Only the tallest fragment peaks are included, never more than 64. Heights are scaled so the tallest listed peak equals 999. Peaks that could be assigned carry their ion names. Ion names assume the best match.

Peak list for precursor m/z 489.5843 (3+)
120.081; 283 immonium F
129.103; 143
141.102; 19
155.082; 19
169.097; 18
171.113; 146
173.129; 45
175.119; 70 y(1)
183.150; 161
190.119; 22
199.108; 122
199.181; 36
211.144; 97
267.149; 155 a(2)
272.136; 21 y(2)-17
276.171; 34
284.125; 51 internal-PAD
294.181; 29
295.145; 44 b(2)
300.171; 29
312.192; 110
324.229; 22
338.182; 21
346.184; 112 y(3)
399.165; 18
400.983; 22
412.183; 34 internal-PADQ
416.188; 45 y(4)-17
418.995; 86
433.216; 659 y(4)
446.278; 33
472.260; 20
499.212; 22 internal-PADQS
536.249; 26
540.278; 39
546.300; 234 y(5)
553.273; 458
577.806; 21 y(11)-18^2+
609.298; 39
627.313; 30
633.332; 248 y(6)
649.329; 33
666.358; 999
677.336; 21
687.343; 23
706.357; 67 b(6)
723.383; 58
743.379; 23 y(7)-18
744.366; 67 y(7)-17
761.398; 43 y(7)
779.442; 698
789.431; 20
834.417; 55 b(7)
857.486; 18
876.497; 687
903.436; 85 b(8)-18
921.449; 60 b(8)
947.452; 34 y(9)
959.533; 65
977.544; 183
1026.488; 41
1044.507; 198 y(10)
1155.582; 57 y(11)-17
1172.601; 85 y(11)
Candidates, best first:
* FFKPADQSLSGNR [0.99]
Share of listed intensity explained: 37%
From protein: Nuclear pore complex protein Nup153 (LOC113506133, A0A7E5WVF1)
Observed mass: 1465.731 Da

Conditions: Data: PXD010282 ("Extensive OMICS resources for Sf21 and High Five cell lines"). The study's record names Spodoptera frugiperda and Trichoplusia ni. Sample conditions: strain: High Five; material: cells; extract: tryptic peptides, high pH reversed-phase prefractionated; method: MaxQuant Andromeda peak list, HCD FTMS. Proteolytic enzyme: trypsin. Fragment m/z values are singly charged equivalents where a charge could be assigned, and as recorded otherwise.